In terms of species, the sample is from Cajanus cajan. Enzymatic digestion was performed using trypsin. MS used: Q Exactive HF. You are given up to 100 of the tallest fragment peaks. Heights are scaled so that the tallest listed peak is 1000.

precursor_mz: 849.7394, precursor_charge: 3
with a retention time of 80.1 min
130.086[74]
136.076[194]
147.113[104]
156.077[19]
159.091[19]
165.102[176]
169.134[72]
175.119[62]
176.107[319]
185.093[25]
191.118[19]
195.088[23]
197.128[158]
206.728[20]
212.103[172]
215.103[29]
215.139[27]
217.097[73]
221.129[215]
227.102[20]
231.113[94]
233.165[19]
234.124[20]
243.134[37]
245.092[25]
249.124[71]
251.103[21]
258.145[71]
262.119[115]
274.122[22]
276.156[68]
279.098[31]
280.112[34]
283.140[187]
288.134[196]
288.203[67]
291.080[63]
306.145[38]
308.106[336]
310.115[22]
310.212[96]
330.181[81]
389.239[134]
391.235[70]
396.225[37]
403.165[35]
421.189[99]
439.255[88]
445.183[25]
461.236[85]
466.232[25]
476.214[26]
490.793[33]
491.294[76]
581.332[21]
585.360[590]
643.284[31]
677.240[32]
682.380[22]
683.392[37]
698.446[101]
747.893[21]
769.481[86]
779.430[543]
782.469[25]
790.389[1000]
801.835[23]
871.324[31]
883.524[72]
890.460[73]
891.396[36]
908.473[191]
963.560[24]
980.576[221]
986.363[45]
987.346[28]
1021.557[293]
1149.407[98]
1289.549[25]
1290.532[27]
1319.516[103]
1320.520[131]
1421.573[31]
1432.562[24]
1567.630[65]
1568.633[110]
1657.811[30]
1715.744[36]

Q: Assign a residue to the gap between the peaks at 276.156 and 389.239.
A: The residue matching the gap of 113.083 is leucine or isoleucine (L/I), residue mass 113.084.

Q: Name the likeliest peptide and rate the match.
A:
* FTGLYGDHPDDAYDPNALPVIEK - confident, 99%

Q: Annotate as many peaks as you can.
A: 130.09 y1-NH3, 136.08 immonium Y, 147.11 y1, 221.13 a2, 231.11 b2-H2O, 249.12 b2, 258.15 y2-H2O, 276.16 y2, 283.14 int PNA, 288.13 b3-H2O, 306.15 b3, 310.12 int GDH, 310.21 int LPV, 389.24 y3, 396.23 int PNAL, 439.26 int PVIE, 490.79 y9²⁺, 585.36 y5, 677.24 int PDDAYD, 698.45 y6, 769.48 y7, 883.52 y8, 891.40 b8, 980.58 y9, 1289.55 b12, 1567.63 b14, 1568.63 b14 13C

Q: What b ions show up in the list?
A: b2, b3, b8, b12 and b14.

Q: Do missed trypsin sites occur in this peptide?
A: No site was missed.

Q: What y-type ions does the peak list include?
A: y1, y2, y3, y5, y6, y7, y8 and y9.